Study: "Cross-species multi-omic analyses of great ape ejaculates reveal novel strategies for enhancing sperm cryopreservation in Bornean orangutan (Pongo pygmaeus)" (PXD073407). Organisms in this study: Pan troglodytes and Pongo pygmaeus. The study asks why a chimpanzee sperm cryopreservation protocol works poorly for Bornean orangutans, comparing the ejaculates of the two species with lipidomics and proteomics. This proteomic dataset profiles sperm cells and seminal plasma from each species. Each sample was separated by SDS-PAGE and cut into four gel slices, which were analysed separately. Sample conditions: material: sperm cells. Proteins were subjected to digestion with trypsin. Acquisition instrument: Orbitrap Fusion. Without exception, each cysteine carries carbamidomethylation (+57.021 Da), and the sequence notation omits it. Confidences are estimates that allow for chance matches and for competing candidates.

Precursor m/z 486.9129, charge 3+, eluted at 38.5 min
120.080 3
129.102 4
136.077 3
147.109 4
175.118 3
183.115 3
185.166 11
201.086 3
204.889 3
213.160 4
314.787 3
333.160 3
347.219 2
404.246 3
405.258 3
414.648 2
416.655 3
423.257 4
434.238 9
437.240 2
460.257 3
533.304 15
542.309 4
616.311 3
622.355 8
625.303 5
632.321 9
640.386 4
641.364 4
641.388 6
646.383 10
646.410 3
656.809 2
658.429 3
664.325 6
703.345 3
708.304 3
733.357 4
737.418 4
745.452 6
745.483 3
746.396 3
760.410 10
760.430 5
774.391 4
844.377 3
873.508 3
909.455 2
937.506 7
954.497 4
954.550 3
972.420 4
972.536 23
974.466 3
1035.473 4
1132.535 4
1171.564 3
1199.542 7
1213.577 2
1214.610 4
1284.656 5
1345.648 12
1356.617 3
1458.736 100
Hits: {"LNQAHLEVQQLK plus a calcium ion in place of two protons (+37.947 Da), site not determined": "35%"}
Neutral mass: 1457.717 Da
Marked peaks:
129.102: y1-H2O+
616.311: y10++
656.809: b11++
664.325: y11-H2O++
844.377: b7+
1199.542: b10+
1213.577: y10-H2O+
1345.648: y11+
1458.736: prec+